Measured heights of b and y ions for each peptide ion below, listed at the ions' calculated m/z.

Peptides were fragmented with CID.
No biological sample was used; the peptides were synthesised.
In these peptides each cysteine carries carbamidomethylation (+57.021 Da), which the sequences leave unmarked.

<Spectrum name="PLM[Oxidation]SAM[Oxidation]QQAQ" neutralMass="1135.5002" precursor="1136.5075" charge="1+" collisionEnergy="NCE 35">
<mz_array>990.438 926.371 791.343 663.284 621.266 692.303 779.335 358.180 516.249 445.212 474.231 1039.455</mz_array>
<intensity_array>100 83 36 18 13 10 10 5 5 2 2 2</intensity_array>
<label>"b9" "y8" "b7" "b6" "y5" "y6" "y7" "b3" "b5" "b4" "y4" "y9"</label>
</Spectrum>

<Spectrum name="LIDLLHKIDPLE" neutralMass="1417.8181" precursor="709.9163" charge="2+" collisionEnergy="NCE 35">
<mz_array>1061.635 636.390 851.462 579.848 358.197 596.832 964.546 342.202 455.286 946.608 568.370 653.374 833.524 473.224 1192.657 539.319 586.308 261.145 482.777 531.321 1077.630 353.218 1158.688 1271.772 417.266 426.235 227.175 714.403</mz_array>
<intensity_array>100 96 94 41 39 39 32 30 24 24 19 19 15 14 14 12 10 7 7 7 7 6 6 6 5 5 4 2</intensity_array>
<label>"b9" "b11++" "y7" "b10++" "y3" "y10++" "y8" "b3" "b4" "b8" "b5" "y11++" "b7" "y4" "y10" "y9++" "y5" "y2" "y8++" "b9++" "y9" "b6++" "b10" "b11" "b7++" "y7++" "b2" "y6"</label>
</Spectrum>

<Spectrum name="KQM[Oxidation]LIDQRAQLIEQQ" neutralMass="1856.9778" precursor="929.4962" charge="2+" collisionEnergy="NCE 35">
<mz_array>1113.601 856.462 745.391 865.449 1228.647 1454.815 727.911 792.432 1341.731 630.364 1583.857 671.369 517.280 985.543 1100.588 404.178 758.404 829.441 1029.551 1601.832 557.304 614.827 801.419 873.450</mz_array>
<intensity_array>100 92 74 45 45 39 37 37 26 16 13 11 8 8 8 5 5 5 5 5 3 3 3 3</intensity_array>
<label>"y9" "b14++" "b6" "y14++" "b10" "b12" "b12++" "b13++" "b11" "b5" "b13" "b11++" "b4" "y8" "b9" "y3" "y6" "y7" "b8" "y13" "y9++" "b10++" "y13++" "b7"</label>
</Spectrum>

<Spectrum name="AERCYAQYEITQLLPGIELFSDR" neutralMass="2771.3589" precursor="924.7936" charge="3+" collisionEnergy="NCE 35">
<mz_array>1033.531 870.425 813.883 1146.615 517.219 757.341 766.373 1004.004 879.457 1259.699 573.811 637.330 936.479 1125.067 1198.601 1739.842 524.246 947.501 1068.525 377.178 642.788 694.383 744.906 751.319 801.448 1047.049 1284.568 1626.758 586.245 680.282 1128.581 1171.484 1299.631 1387.758</mz_array>
<intensity_array>100 96 57 18 12 9 8 8 6 5 4 4 4 4 4 4 3 3 3 2 2 2 2 2 2 2 2 2 1 1 1 1 1 1</intensity_array>
<label>"y9" "b14++" "b13++" "y10" "b4" "b12++" "y6" "b17++" "y7" "y11" "y10++" "y5" "y8" "b19++" "b20++" "b14" "y4" "y16++" "b18++" "y3" "b10++" "y12++" "y13++" "b6" "y14++" "y18++" "b10" "b13" "b9++" "b5" "y19++" "b9" "b22++" "y12"</label>
</Spectrum>

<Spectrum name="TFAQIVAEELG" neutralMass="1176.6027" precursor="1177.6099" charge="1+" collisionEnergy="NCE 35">
<mz_array>1102.578 989.494 860.451 660.372 731.409 561.303</mz_array>
<intensity_array>100 51 12 5 4 2</intensity_array>
<label>"b10" "b9" "b8" "b6" "b7" "b5"</label>
</Spectrum>